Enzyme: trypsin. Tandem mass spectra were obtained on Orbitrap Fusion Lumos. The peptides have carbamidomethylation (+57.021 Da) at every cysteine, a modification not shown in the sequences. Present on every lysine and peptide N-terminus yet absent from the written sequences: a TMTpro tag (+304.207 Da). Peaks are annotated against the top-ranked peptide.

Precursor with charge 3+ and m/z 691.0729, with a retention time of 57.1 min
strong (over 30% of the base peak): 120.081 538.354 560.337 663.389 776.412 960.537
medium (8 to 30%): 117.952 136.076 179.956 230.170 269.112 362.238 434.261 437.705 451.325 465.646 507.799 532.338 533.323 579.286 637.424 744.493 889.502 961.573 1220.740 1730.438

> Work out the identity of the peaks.
b4: 776.412
F immonium: 120.081
y2: 538.354
b6: 960.537
y3: 637.424
y1: 451.325
b5: 889.502
b1: 434.261
b2: 533.323

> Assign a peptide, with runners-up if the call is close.
EVQDLAFLDVVSK - confident

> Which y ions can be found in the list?
y1, y2 and y3.

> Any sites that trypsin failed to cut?
Zero missed sites.